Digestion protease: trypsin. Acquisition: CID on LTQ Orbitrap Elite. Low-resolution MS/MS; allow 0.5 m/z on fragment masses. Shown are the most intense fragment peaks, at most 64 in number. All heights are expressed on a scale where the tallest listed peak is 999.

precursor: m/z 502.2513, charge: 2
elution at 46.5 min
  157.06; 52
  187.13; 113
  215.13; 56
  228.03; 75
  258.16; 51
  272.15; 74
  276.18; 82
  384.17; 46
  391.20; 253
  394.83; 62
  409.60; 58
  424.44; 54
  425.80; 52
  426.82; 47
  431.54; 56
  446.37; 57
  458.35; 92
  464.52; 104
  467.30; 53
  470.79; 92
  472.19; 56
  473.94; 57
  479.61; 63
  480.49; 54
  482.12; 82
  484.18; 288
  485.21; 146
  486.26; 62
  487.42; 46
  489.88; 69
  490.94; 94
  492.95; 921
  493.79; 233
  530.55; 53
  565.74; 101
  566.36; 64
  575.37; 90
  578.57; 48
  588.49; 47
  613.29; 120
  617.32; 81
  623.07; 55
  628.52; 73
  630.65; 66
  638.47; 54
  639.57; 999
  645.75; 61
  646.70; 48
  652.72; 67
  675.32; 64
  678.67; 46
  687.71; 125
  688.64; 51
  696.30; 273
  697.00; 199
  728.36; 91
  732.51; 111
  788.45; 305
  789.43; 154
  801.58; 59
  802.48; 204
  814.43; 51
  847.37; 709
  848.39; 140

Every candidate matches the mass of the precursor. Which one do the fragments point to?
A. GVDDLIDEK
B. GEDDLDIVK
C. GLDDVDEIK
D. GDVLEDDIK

A, which is GVDDLIDEK. Totals of matched b and y ions: 11 for A, 4 for B, 1 for C and 4 for D.

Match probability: 99%
Matched peaks:
b2: 157.06
y2-H2O: 258.16
b3: 272.15
y2: 276.18
y3: 391.20
parent-H2O++: 492.95
b6: 613.29
y5: 617.32
b7: 728.36
y6: 732.51
y7: 847.37
y7 M+1: 848.39